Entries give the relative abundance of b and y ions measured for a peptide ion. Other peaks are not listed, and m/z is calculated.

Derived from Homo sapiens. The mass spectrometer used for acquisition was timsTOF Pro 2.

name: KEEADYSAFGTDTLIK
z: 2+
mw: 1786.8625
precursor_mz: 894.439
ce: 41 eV
peakList:
  258.145: 46  # b2
  458.225: 52  # b4
  474.329: 43  # y4
  573.251: 32  # b5
  736.315: 43  # b6
  747.425: 27  # y7
  894.384: 100  # b8
  894.493: 53  # y8
  965.530: 31  # y9
  1052.562: 45  # y10
  1215.626: 64  # y11
  1330.652: 32  # y12
  1401.690: 30  # y13

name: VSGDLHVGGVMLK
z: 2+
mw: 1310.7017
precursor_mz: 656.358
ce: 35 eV
peakList:
  391.237: 58  # y3
  472.240: 34  # b5
  547.327: 100  # y5
  604.349: 76  # y6
  609.299: 85  # b6
  703.417: 71  # y7
  708.367: 52  # b7
  765.389: 48  # b8
  822.410: 48  # b9
  840.476: 62  # y8
  921.479: 47  # b10
  953.560: 47  # y9
  1052.519: 52  # b11
  1165.603: 80  # b12
  1212.641: 83  # y12

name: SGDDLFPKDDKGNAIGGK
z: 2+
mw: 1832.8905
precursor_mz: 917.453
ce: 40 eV
peakList:
  488.199: 48  # b5
  732.320: 90  # b7
  744.436: 96  # y8
  974.490: 68  # y10
  1199.638: 100  # y12
  1689.844: 63  # y16

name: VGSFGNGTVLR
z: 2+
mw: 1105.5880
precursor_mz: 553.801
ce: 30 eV
peakList:
  244.129: 45  # b3
  387.271: 47  # y3
  391.198: 8  # b4
  448.219: 32  # b5
  488.319: 56  # y4
  545.341: 65  # y5
  619.283: 37  # b7
  659.383: 34  # y6
  716.405: 100  # y7
  720.331: 50  # b8
  819.400: 36  # b9
  863.473: 71  # y8
  932.484: 8  # b10
  950.505: 33  # y9
  1007.527: 24  # y10

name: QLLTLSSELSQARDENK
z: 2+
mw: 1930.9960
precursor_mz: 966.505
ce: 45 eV
peakList:
  355.234: 100  # b3
  456.282: 34  # b4
  505.225: 30  # y4
  732.363: 68  # y6
  860.422: 91  # y7
  872.472: 74  # b8
  947.454: 39  # y8
  1060.538: 37  # y9
  1276.613: 65  # y11
  1363.645: 37  # y12
  1476.729: 49  # y13
  1577.777: 35  # y14

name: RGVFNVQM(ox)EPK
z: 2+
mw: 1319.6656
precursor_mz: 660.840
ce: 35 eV
peakList:
  244.166: 100  # y2
  313.198: 65  # b3
  373.208: 21  # y3
  460.267: 76  # b4
  520.244: 73  # y4
  574.310: 55  # b5
  673.378: 54  # b6
  801.437: 68  # b7
  948.472: 46  # b8
  1077.515: 19  # b9
  1164.572: 35  # y10

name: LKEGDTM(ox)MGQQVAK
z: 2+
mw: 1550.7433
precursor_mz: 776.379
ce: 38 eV
peakList:
  317.218: 72  # y3
  371.229: 100  # b3
  445.277: 55  # y4
  543.277: 62  # b5
  573.336: 63  # y5
  761.397: 85  # y7
  1009.481: 66  # y9
  1107.481: 58  # b10
  1124.507: 48  # y10
  1181.529: 49  # y11
  1310.572: 61  # y12
  1334.608: 21  # b12
  1405.645: 40  # b13

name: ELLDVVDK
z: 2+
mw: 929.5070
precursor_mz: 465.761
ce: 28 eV
peakList:
  262.140: 67  # y2
  361.208: 61  # y3
  460.277: 48  # y4
  471.245: 36  # b4
  575.304: 100  # y5
  688.388: 18  # y6
  801.472: 39  # y7

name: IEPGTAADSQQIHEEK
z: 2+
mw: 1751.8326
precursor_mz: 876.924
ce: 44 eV
peakList:
  542.257: 69  # y4
  640.330: 43  # b7
  655.341: 40  # y5
  842.389: 44  # b9
  911.458: 50  # y7
  970.448: 23  # b10
  998.490: 100  # y8
  1113.517: 42  # y9
  1255.591: 61  # y11
  1356.639: 36  # y12
  1413.661: 31  # y13
  1510.713: 48  # y14